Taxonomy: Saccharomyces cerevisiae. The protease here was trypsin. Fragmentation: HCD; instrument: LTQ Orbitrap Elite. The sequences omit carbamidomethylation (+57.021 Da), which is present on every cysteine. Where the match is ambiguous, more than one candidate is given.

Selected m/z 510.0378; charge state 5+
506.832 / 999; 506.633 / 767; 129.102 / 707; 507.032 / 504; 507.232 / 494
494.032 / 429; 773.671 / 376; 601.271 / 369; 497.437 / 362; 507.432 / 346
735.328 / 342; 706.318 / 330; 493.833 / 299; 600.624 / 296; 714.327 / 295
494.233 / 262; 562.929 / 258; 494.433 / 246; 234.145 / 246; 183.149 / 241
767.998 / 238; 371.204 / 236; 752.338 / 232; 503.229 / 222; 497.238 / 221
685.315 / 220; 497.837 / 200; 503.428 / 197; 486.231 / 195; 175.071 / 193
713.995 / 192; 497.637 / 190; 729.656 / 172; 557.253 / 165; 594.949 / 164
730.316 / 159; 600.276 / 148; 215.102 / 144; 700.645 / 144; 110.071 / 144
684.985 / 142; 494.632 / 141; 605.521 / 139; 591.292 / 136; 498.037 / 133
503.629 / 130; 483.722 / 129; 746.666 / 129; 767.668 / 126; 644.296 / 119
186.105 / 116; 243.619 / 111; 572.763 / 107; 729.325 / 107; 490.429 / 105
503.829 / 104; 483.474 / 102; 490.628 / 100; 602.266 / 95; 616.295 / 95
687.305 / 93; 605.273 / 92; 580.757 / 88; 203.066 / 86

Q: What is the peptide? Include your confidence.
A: KVDSGEERNEQEREIM[+15.9949]NDHSK - very high, 99%

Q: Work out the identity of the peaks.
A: 234.145: y2, 371.204: y3, 186.105: y3^2, 486.231: y4, 243.619: y4^2, 600.276: y5, 644.296: y15^3, 687.305: y16^3, 706.318: y17^3, 735.328: y18^3, 773.671: y19^3, 616.295: b6, 572.763: b10^2, 562.929: b14^3, 600.624: b15^3, 129.102: y1-18, 497.238: p-64^5, 506.633: p-17^5, 110.071: immonium H, 497.437: p-64^5 13C, 497.637: p-64^5 13C2, 497.837: p-64^5 13C3, 506.832: p-17^5 13C, 507.032: p-17^5 13C2, 507.232: p-17^5 13C3